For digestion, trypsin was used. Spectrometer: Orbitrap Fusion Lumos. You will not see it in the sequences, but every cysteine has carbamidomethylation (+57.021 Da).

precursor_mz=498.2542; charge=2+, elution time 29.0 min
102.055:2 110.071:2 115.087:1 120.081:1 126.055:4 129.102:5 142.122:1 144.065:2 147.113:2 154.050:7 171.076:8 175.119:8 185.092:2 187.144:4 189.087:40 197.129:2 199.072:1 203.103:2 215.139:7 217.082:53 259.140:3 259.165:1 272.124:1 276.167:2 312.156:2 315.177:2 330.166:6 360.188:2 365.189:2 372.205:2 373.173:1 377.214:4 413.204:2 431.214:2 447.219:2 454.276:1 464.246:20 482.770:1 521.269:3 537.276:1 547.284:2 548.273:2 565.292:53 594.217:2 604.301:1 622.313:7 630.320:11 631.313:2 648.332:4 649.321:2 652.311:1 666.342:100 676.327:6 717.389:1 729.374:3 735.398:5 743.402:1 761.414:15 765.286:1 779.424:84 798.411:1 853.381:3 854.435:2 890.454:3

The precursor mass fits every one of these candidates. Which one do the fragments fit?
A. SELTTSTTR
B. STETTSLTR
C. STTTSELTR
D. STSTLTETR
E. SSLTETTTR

Choose A, SELTTSTTR.

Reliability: secure
Peak labels:
175.119 y1
276.167 y2
377.214 y3
464.246 y4
565.292 y5
666.342 y6
779.424 y7
217.082 b2
330.166 b3
431.214 b4
259.140 y2-NH3
360.188 y3-NH3
447.219 y4-NH3
547.284 y5-H2O
548.273 y5-NH3
648.332 y6-H2O
649.321 y6-NH3
761.414 y7-H2O
890.454 y8-H2O
199.072 b2-H2O
312.156 b3-H2O
413.204 b4-H2O
189.087 a2
185.092 int. TT-H2O
187.144 int. LT-CO
197.129 int. LT-H2O
203.103 int. TT
215.139 int. LT
102.055 imm E